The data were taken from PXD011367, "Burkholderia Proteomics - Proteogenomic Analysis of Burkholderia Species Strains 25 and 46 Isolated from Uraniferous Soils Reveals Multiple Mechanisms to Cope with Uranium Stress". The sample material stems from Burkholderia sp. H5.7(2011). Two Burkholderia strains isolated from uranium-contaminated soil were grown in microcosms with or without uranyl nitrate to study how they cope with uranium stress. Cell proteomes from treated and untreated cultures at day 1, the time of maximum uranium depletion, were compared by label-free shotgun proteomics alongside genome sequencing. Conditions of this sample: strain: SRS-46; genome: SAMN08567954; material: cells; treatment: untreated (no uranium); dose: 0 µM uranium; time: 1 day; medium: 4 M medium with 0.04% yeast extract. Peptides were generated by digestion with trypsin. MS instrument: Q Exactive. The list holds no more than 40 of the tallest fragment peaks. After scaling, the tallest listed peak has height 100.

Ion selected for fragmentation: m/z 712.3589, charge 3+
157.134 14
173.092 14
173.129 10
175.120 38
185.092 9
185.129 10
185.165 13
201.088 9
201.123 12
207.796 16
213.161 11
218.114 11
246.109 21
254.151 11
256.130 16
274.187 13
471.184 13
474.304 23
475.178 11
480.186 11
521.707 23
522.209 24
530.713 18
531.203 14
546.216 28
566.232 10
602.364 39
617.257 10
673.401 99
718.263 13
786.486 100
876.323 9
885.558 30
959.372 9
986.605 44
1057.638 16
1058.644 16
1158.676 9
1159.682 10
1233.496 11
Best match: [Carbamidomethyl]-TSDNAGDGTTTATVLAQSIVR
Confidence: possible
Not ruled out: TSD[Carbamidomethyl]NAGDGTTTATVLAQSIVR (unlikely)
Measured neutral mass: 2134.055 Da
Fragment assignments, taking the likeliest candidate:
157.134  internal-LA-CO
173.092  internal-TA
173.129  internal-TV-CO
175.120  y1
185.129  internal-LA
185.165  internal-VL-CO
201.123  internal-TV
213.161  internal-VL
218.114  a2
246.109  b2
274.187  y2
474.304  y4
475.178  b4
546.216  b5
602.364  y5
673.401  y6
718.263  b7
786.486  y7
876.323  b9
885.558  y8
959.372  b10-H2O
986.605  y9
1057.638  y10
1058.644  y10 iso1
1158.676  y11
1159.682  y11 iso1
1233.496  b13-NH3